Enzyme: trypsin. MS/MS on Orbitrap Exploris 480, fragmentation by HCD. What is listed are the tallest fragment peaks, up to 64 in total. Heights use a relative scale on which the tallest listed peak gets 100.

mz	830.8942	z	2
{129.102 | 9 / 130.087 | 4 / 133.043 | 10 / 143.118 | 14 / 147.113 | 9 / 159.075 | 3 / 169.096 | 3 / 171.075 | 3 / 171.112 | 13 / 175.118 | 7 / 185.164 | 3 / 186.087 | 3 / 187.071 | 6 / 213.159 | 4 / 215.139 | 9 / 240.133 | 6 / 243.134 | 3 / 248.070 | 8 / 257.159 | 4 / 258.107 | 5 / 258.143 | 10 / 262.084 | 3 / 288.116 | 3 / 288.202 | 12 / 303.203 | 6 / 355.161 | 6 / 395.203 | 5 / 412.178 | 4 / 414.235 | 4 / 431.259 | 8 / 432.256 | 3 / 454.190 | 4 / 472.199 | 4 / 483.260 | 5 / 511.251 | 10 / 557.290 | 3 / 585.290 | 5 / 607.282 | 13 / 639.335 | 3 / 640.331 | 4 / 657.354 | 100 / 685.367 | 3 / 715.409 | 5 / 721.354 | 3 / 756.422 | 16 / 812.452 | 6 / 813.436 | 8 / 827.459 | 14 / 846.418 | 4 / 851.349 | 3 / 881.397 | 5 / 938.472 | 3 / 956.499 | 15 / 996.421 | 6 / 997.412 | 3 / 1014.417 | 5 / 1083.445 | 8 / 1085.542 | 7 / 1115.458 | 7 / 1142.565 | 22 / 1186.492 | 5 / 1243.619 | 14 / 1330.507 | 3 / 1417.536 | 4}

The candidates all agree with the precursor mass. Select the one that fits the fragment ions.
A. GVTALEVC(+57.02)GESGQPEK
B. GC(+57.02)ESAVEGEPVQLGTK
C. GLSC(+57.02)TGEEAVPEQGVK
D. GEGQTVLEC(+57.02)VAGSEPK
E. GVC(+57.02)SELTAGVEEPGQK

GLSC(+57.02)TGEEAVPEQGVK, option C. Matching b and y ions: 2 for A, 2 for B, 13 for C, 2 for D and 1 for E.

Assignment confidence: 99%
Fragment annotation: 129.102 is y1-H2O | 130.087 is y1-NH3 | 133.043 is immonium C(cam) | 143.118 is a2 | 147.113 is y1 | 159.075 is internal-TG | 171.112 is b2 | 186.087 is internal-QG | 187.071 is internal-GE | 240.133 is b3-H2O | 248.070 is internal-SC(+57.02) | 258.107 is internal-EQ | 258.143 is b3 | 262.084 is internal-C(+57.02)T | 288.116 is internal-TGE | 303.203 is y3 | 355.161 is internal-PEQ | 412.178 is internal-PEQG | 414.235 is y8(2+) | 431.259 is y4 | 511.251 is internal-PEQGV | 640.331 is y6-NH3 | 657.354 is y6 | 756.422 is y7 | 827.459 is y8 | 956.499 is y9 | 1085.542 is y10 | 1142.565 is y11 | 1243.619 is y12